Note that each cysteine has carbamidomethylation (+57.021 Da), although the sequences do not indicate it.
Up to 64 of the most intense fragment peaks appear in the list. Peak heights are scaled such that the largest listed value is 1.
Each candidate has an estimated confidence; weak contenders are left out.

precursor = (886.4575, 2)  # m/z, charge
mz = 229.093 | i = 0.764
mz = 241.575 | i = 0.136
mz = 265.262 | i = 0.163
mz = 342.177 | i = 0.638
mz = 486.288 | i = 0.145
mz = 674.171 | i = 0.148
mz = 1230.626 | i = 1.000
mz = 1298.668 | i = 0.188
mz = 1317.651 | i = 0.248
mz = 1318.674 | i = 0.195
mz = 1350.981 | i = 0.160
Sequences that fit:
- NNLLSPSNVLEESLDK - 0.90
Modified residues: none | Chemical formula: C75H126N20O29 | Calculated monoisotopic mass: 1770.9000 Da | Matched intensity: 70% | Bond coverage: 4 of 15 | Protein: Uncharacterized protein LOC113502290 isoform X1 (LOC113502290, A0A7E5WHH4) | Taxon: Trichoplusia ni | Observed mass: 1770.900 Da | Order not fixed by the main ion series: P6-K16
What each peak is:
m/z 1230.626: y11
m/z 229.093: b2
m/z 342.177: b3
m/z 1317.651: y12

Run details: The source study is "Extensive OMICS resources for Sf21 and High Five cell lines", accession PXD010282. The study covers Spodoptera frugiperda and Trichoplusia ni. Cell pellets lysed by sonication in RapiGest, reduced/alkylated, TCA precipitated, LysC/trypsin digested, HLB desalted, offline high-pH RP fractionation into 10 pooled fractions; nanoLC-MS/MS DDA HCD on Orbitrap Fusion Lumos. Protein cleavage by trypsin. Multiply charged fragments may be listed at their singly charged m/z, since the data were charge-deconvoluted.